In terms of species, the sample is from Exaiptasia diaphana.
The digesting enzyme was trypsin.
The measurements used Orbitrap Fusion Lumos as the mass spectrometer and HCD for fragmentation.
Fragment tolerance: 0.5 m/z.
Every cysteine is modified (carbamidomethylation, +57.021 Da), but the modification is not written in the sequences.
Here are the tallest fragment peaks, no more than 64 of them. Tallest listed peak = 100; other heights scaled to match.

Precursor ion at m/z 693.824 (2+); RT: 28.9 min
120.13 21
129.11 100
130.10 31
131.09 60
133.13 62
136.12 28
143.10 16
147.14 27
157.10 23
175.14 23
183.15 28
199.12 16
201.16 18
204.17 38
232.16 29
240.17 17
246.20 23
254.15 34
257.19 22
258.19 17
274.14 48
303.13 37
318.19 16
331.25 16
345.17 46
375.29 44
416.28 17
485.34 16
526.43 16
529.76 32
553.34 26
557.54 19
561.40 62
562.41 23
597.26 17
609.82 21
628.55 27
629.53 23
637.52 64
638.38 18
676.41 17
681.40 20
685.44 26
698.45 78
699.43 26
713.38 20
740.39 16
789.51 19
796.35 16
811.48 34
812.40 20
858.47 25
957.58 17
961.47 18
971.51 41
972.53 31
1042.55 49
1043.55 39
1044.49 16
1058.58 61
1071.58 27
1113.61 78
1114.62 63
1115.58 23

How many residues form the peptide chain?
The peptide is 12 residues long.

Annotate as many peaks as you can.
129.11	y(1)-H2O
1113.61	y(10)
698.45	y(6)
637.52	y(11)++
1114.62	y(10) iso1
561.40	y(5)
1042.55	y(9)
274.14	b(2)
345.17	b(3)
375.29	y(4)
971.51	y(8)
1043.55	y(9) iso1
204.17	y(2)
811.48	y(7)
972.53	y(8) iso1
147.14	y(1)
699.43	y(6) iso1
562.41	y(5) iso1
246.20	a(2)
812.40	y(7) iso1
681.40	y(6)-NH3
557.54	y(10)++
416.28	b(4)
318.19	y(3)

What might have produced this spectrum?
ICAACLHWGNGK
Probability: 0.99
Alternatives: -

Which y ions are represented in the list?
y1, y2, y3, y4, y5, y6, y7, y8, y9, y10 and y11.

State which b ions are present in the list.
b2, b3 and b4.